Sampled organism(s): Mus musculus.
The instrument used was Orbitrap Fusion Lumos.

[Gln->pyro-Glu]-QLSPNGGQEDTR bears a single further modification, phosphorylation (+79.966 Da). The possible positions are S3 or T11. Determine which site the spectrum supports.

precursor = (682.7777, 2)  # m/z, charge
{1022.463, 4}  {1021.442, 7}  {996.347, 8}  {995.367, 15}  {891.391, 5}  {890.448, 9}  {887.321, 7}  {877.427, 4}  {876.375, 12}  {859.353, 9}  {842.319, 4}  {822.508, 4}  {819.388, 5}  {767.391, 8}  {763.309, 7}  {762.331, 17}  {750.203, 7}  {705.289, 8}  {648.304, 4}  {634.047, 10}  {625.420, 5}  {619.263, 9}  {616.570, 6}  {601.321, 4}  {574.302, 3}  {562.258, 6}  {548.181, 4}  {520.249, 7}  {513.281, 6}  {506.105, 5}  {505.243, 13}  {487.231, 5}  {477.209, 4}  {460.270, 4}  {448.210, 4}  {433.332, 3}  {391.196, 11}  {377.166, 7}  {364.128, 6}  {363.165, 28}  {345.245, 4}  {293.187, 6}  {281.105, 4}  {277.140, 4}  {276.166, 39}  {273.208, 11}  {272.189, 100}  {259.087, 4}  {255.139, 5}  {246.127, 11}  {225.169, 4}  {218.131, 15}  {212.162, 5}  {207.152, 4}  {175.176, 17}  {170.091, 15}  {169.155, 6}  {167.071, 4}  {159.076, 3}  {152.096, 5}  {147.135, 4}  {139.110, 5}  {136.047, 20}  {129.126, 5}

With the modification on S3 there is a fit to y2 at 276.166, y6 at 705.289 and y7 at 762.331; with it on T11 there is not. Result: site S3, [Gln->pyro-Glu]-QLS[Phospho]PNGGQEDTR.

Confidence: 99%
Assignments: 276.17 is y2; 391.20 is y3; 520.25 is y4; 648.30 is y5; 705.29 is y6; 762.33 is y7; 876.38 is y8; 487.23 is y9 2+; 859.35 is y8-NH3; 505.24 is b5-H3PO4; 562.26 is b6-H3PO4; 619.26 is b7-H3PO4; 364.13 is a3